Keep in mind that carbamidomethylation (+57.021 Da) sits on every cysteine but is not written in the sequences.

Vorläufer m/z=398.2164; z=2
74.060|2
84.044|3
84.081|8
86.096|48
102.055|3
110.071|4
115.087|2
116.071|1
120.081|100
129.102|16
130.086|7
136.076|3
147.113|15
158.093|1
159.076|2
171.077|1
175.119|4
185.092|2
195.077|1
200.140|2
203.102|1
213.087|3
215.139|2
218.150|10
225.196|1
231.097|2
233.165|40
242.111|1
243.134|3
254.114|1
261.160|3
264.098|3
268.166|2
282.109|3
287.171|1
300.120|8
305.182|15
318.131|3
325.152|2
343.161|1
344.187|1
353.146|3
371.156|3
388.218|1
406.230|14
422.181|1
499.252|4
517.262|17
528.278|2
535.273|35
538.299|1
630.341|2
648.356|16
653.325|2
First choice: FIETSAK 50% or FLETSAK 50%
Mass alone cannot separate the I and L versions.
Observed mass: 794.418 Da
Peak labels for the first candidate:
| m/z | ion |
|---|---|
| 74.06 | Imm-T |
| 84.04 | Imm-E-H2O |
| 84.08 | Imm-K-NH3 |
| 86.10 | Imm-L/I |
| 102.06 | Imm-E |
| 120.08 | Imm-F |
| 129.10 | y1-H2O |
| 130.09 | y1-NH3 |
| 147.11 | y1 |
| 159.08 | internal SA |
| 200.14 | y2-H2O |
| 203.10 | internal ET-CO |
| 213.09 | internal ET-H2O |
| 215.14 | internal IE-CO |
| 218.15 | y2 |
| 231.10 | internal ET |
| 233.17 | a2 |
| 243.13 | internal IE |
| 261.16 | b2 |
| 287.17 | y3-H2O |
| 300.12 | internal ETS-H2O |
| 305.18 | y3 |
| 318.13 | internal ETS |
| 388.22 | y4-H2O |
| 406.23 | y4 |
| 517.26 | y5-H2O |
| 535.27 | y5 |
| 630.34 | y6-H2O |
| 648.36 | y6 |

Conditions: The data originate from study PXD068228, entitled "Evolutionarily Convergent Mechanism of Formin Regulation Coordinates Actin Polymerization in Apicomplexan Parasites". The biological source of the sample is Toxoplasma gondii ME49. Conditions of this sample: strain: ME49; extract: in-gel tryptic digest. The enzyme used for digestion was trypsin. Source instrument: Orbitrap Eclipse.